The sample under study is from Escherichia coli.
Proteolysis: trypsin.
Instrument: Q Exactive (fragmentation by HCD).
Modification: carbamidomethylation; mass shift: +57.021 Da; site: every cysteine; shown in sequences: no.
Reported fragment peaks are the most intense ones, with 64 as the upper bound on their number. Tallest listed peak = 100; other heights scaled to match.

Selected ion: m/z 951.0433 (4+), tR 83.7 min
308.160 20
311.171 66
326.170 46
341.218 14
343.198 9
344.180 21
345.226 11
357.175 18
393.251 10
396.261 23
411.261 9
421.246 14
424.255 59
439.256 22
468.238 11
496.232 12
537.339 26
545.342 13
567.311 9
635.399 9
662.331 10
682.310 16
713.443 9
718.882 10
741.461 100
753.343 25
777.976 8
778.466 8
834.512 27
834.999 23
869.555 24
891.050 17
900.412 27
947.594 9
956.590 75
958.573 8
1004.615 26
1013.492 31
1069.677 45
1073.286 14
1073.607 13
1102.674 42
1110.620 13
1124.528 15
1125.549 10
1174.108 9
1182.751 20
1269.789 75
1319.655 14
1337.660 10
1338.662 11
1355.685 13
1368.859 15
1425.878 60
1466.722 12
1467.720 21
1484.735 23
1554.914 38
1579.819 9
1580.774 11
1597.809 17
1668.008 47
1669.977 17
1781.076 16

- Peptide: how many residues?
  A total of 34 residues.

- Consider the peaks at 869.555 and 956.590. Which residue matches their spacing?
  The gap amounts to 87.035; the matching residue is serine (S) at residue mass 87.032.

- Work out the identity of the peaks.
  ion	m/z
y3 +GLR	345.226
y5 +SL	545.342
y7 +PV	741.461
y8 +K	869.555
y9 +S	956.590
y10 +L	1069.677
y11 +L	1182.751
y12 +S	1269.789
y12++	635.399
y13 +V	1368.859
y14 +G	1425.878
y14++	713.443
y15 +E	1554.914
y15++	777.976
y16 +L	1668.008
y16++	834.512
y17 +I	1781.076
y17++	891.050
y18++ +L	947.594
y19++ +N	1004.615
y21++ +PV	1102.674
b3 +ELT	344.180
b11	1337.660
b12 +F	1484.735
b13 +I	1597.809
b3-H2O	326.170
b4-H2O	439.256
b5-H2O	567.311
b11-H2O	1319.655
b12-H2O	1466.722
b12-NH3	1467.720
b13-H2O	1579.819
b13-NH3	1580.774
internal PVN	311.171
internal NLI	341.218
internal TLQ	343.198
internal IPVN	424.255
internal PFNH	496.232
internal PVNLI	537.339
internal PFNHW	682.310
internal PFNHWA	753.343
b11 isotope	1338.662

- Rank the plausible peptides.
  1. ELTLQPFNHWAFIPVNLILEGVSLLSKPVSLGLR, 99%